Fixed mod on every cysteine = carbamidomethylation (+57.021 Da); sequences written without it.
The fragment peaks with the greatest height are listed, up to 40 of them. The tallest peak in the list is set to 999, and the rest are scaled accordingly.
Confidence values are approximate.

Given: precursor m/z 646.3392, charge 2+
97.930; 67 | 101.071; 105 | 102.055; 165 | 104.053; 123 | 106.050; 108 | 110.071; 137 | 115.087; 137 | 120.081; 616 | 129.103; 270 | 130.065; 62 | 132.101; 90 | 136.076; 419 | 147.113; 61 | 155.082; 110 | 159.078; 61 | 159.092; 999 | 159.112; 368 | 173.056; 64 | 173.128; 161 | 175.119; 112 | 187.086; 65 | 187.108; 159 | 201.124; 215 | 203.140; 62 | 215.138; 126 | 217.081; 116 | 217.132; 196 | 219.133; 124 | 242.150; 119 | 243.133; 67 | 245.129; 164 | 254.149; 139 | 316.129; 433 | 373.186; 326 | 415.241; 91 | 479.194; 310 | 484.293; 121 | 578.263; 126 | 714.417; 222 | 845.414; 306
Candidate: WEYVPLGPFLA (99%)
Error: -0.8 ppm; Explained intensity: 53%; Cleavages seen: 5 of 10; Observed mass: 1290.664 Da; Specificity: one end was not made by the enzyme; Order not shown by the fragments: W1-E2, P5-G7, P8-F9, L10-A11
Fragment assignments: imm. W = 159.092, imm. F = 120.081, b2 = 316.129, imm. Y = 136.076, b3 = 479.194, b7 = 845.414, y7 = 714.417, int(PF-CO) = 217.132, imm. E = 102.055, int(PF) = 245.129, b4 = 578.263, int(GP) = 155.082, y2 = 203.140

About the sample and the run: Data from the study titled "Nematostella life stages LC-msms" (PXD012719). This one is from Nematostella vectensis. Protease: trypsin. Data were collected on Q Exactive. Processing: isotope clusters collapsed and converted to charge 1; other peaks left as measured.